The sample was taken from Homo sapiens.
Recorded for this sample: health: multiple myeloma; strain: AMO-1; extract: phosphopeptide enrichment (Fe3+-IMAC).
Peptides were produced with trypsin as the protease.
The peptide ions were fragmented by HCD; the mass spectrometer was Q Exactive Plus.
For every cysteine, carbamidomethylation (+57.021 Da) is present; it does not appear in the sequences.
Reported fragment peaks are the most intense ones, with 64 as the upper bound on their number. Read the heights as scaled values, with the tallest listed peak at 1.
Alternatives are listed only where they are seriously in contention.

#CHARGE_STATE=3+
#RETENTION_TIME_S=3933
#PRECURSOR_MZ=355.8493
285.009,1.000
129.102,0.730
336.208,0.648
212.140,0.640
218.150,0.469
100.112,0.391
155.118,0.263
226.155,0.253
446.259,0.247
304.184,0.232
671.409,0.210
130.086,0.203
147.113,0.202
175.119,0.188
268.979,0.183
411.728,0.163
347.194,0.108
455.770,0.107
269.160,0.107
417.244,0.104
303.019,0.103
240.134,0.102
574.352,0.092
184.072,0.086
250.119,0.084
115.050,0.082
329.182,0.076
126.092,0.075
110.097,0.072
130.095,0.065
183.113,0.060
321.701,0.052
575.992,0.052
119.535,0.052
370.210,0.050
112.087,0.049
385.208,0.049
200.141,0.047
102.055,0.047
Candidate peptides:
- GGS[Phospho]LPKVEAK | 0.99
Error: -0.6 ppm
Intensity explained: 43%
Observed mass: 1064.526 Da
Stretches of unproven order: S3-L4
Matched peaks:
m/z 102.055: imm E
m/z 115.050: b2
m/z 129.102: y1-H2O
m/z 130.086: y1-NH3
m/z 147.113: y1
m/z 184.072: b3-H3PO4
m/z 200.141: y2-H2O
m/z 218.150: y2
m/z 329.182: y3-H2O
m/z 336.208: y6++
m/z 347.194: y3
m/z 446.259: y4
m/z 455.770: y9-H3PO4++
m/z 574.352: y5
m/z 671.409: y6